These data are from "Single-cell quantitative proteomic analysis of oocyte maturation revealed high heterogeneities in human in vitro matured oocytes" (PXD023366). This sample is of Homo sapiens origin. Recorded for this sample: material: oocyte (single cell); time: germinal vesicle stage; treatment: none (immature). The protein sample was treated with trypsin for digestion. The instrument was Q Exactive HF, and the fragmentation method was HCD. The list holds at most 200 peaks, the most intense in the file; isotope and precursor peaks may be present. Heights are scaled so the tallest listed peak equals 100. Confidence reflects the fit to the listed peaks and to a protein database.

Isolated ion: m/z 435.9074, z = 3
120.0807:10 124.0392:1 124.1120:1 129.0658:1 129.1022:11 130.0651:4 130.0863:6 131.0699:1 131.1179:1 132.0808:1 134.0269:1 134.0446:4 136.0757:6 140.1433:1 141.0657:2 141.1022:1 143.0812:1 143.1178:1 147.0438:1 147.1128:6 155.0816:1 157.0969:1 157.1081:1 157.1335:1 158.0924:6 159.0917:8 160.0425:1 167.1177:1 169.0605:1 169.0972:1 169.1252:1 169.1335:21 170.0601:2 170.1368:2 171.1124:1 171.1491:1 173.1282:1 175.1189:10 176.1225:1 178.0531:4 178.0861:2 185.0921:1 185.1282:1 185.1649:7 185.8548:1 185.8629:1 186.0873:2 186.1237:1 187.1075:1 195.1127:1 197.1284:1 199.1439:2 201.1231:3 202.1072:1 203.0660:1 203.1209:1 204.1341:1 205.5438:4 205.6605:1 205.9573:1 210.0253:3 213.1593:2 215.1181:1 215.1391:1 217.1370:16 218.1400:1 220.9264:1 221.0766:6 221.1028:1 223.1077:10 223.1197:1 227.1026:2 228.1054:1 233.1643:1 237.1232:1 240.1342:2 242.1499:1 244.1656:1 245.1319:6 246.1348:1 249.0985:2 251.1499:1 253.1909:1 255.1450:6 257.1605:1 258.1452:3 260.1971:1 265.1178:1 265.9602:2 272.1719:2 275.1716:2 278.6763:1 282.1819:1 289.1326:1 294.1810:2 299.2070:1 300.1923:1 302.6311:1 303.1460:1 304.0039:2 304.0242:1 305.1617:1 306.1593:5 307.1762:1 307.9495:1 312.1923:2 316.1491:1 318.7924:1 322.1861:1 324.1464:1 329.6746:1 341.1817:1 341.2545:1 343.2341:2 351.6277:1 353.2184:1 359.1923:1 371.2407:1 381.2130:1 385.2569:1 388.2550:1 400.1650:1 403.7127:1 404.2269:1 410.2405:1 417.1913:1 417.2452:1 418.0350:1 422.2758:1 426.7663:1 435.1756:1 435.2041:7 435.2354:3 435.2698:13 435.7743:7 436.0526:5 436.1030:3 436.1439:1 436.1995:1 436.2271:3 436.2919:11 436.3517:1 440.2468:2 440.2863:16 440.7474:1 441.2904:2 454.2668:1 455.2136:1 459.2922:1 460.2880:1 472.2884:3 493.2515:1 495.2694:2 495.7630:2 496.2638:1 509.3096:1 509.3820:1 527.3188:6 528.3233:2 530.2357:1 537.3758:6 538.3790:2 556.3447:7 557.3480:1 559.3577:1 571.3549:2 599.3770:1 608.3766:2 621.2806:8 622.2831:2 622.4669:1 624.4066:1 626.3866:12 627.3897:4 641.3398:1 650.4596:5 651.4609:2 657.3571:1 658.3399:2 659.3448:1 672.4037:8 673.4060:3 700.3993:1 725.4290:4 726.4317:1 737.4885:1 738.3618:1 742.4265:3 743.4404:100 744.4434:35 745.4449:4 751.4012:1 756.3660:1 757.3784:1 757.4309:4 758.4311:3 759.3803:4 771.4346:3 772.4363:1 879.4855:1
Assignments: 129.10 y1-H2O; 130.09 y1-NH3; 147.11 y1; 158.09 a2; 159.09 immonium W; 169.06 b2-NH3; 186.09 b2; 257.16 y2-H2O; 258.15 y2-NH3; 275.17 y2; 278.68 y5++; 388.26 y3; 440.25 y7++; 440.75 y7++ isotope; 459.29 y4; 495.76 y8-NH3++; 496.26 y8-NH3++ isotope; 556.34 y5; 557.35 y5 isotope; 742.43 y6; 879.49 y7
Match: NALQHWPALQK (90%)
PTMs: none; Theoretical neutral mass: 1304.6990 Da; Precursor error: +1.1 ppm; Matched intensity: 11%; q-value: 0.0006